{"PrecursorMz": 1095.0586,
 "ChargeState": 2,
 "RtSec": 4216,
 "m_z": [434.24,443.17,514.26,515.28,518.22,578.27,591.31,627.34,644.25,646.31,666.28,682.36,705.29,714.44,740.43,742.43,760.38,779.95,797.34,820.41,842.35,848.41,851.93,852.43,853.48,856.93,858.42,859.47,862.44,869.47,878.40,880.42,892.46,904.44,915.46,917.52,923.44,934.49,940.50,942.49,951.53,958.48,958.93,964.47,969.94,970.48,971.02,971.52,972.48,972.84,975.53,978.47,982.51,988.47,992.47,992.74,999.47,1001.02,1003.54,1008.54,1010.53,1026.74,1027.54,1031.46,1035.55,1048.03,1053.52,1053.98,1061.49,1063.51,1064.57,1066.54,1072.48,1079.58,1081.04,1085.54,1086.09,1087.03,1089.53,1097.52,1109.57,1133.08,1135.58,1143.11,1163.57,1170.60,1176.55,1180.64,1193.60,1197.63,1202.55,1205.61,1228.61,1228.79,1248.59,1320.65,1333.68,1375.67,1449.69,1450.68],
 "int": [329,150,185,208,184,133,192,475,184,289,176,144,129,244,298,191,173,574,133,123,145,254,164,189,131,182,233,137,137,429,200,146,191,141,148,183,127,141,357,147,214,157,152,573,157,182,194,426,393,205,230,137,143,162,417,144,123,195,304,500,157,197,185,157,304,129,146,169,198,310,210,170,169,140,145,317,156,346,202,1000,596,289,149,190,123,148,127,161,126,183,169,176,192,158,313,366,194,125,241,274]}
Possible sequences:
#1 SGLQQLIEASVANEESVWTK (0.90)
Precursor error: +0.7 ppm
Intensity explained: 22%
Bond coverage: 9 of 19
Precursor neutral mass: 2188.103 Da
Order taken from the database: S1-Q5, N13-V17, W18-K20
Annotated peaks:
ion	m/z
y3	434.24
b5	514.26
b6	627.34
b7	740.43
b8-NH3	852.43
b8	869.47
b9	940.50
y8	992.47
b10-NH3	1010.53
b10	1027.54
y9	1063.51
b11-NH3	1109.57
b12-NH3	1180.64
b12	1197.63
y12	1320.65
y13	1449.69

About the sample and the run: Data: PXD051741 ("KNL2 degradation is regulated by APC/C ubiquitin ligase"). Taxon: Arabidopsis thaliana. Experimental condition: extract: IgG bead affinity purification, in-gel tryptic digest. The proteins underwent trypsin digestion. Data acquired on maXis.